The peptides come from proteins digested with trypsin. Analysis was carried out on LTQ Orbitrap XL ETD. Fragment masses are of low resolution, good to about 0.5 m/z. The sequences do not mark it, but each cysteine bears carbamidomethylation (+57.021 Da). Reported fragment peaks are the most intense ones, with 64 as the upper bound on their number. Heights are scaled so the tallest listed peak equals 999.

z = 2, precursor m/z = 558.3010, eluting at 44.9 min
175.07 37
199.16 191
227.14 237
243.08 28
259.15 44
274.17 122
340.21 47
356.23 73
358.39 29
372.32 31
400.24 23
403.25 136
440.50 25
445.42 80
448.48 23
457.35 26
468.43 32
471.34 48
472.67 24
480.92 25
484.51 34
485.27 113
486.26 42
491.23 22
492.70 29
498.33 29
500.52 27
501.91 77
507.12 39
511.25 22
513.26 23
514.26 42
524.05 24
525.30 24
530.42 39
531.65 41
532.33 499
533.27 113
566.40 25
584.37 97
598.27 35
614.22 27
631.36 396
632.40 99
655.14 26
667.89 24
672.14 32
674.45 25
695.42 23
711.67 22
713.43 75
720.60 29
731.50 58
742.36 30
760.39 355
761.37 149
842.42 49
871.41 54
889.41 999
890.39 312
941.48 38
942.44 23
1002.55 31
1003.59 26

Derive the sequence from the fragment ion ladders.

The precursor at m/z 558.3010 with charge 2+ has a neutral mass of 1114.587 Da.

y ions in order from the C-terminus, measured from water plus a proton (19.018):
y1 175.07: +156.05 = R
y2 274.17: +99.10 = V
y3 403.25: +129.08 = E
y4 532.33: +129.08 = E
y5 631.36: +99.03 = V
y6 760.39: +129.03 = E
y7 889.41: +129.02 = E
y8 1002.55: +113.14 = L/I
Step from the final y ion to the whole peptide (MH+): 113.04 = L/I

b ladder (N-terminus first), start = proton (1.007):
b2 227.14: +226.13 = tentatively E + P, or L/I + L/I, order unknown
b3 356.23: +129.09 = E
b4 485.27: +129.04 = E
b5 584.37: +99.10 = V
b6 713.43: +129.06 = E
b7 842.42: +128.99 = E
b8 941.48: +99.06 = V
Step from the last b ion to MH+ less water: 156.10 = R

LLEEVEEVR, calculated mass 1114.587 Da, is the peptide that was matched. These steps cannot tell L from I.

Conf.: 0.99
Fragment ions: 175.07 y1, 199.16 a2, 227.14 b2, 274.17 y2, 356.23 b3, 403.25 y3, 445.42 y7++, 485.27 b4, 486.26 b4 isotope, 514.26 y4-H2O, 532.33 y4, 533.27 y4 isotope, 566.40 b5-H2O, 584.37 b5, 631.36 y5, 632.40 y5 isotope, 695.42 b6-H2O, 713.43 b6, 742.36 y6-H2O, 760.39 y6, 761.37 y6 isotope, 842.42 b7, 871.41 y7-H2O, 889.41 y7, 890.39 y7 isotope, 941.48 b8, 942.44 b8 isotope, 1002.55 y8